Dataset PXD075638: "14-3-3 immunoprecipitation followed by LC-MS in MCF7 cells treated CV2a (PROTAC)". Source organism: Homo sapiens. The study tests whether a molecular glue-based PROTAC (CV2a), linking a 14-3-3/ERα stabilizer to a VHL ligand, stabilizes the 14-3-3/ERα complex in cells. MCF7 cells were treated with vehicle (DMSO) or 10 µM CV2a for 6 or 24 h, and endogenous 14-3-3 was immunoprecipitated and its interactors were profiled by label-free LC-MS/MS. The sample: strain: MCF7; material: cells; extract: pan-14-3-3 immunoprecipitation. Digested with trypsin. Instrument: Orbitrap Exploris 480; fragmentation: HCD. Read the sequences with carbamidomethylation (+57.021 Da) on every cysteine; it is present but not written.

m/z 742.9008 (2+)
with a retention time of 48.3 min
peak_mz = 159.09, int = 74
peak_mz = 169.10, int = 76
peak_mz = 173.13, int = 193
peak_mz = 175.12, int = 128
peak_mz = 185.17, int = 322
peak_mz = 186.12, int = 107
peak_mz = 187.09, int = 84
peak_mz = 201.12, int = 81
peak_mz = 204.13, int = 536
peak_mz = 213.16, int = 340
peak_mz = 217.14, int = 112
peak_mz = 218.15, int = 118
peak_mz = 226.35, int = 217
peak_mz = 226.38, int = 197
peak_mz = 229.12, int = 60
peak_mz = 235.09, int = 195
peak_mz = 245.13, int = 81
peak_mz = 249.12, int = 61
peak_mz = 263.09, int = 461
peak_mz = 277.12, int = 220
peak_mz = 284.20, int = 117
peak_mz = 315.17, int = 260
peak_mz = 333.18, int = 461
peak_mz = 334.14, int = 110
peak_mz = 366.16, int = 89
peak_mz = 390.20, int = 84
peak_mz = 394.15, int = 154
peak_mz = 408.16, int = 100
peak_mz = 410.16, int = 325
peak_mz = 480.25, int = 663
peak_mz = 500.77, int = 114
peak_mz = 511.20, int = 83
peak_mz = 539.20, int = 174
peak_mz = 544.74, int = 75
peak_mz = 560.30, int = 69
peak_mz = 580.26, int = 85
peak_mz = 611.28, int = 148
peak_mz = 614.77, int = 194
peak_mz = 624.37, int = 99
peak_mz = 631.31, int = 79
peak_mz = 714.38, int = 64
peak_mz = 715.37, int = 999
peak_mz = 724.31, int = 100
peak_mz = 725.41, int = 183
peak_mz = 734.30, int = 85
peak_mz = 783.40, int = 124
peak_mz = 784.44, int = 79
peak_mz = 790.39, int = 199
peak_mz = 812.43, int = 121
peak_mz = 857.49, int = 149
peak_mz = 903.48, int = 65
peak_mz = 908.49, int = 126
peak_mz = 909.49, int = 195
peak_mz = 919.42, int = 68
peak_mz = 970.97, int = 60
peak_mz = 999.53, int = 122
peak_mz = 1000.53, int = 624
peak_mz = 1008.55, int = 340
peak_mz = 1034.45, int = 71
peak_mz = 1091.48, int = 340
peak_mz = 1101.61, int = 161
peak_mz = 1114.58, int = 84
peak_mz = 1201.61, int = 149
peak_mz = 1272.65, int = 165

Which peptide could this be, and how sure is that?
VLASNPITEAVGN[Deamidated]AK (95%)

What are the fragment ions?
a2+ = 185.17, y2-NH3+ = 201.12, b2+ = 213.16, y2+ = 218.15, b3+ = 284.20, y3-H2O+ = 315.17, y3+ = 333.18, y4+ = 390.20, y10++ = 500.77, y6+ = 560.30, y8+ = 790.39, y9+ = 903.48, y10+ = 1000.53, y11+ = 1114.58, y12+ = 1201.61, y13+ = 1272.65

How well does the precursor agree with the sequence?
Calculation gives m/z 742.9014, hence an error of -0.8 ppm.

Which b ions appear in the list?
b2 and b3.